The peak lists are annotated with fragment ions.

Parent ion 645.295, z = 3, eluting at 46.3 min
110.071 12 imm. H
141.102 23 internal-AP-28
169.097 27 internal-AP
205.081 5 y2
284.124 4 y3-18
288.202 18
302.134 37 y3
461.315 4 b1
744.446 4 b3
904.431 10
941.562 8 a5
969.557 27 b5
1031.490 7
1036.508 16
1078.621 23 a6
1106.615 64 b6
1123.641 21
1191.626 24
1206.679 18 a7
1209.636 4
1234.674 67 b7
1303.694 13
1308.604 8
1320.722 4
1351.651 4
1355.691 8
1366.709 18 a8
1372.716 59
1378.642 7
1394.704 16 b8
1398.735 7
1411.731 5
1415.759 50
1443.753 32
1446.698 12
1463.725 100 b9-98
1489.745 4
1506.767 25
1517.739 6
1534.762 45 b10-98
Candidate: [TMTpro]-RPWPQHQC[Carbamidomethyl]S[Phospho]APAD
Chance of being right: 0.99
Formula: C74[13C]7H122N23[15N]2O26PS
Calculated monoisotopic mass: 1932.8627 Da
Cleavages seen: 8 of 12
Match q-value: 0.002
Species: Rattus norvegicus
Measured neutral mass: 1932.863 Da

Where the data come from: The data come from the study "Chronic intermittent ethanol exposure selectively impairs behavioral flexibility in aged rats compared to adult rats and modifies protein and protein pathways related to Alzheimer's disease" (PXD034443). The sample was obtained from Rattus norvegicus. Sample conditions: material: hippocampus; time: aged (70 weeks old at start); extract: phosphopeptide enrichment; tmt mix: ethanol gavage and water gavage rats; fraction: 11. The peptides come from proteins digested with trypsin. Analysis was carried out on Q Exactive HF.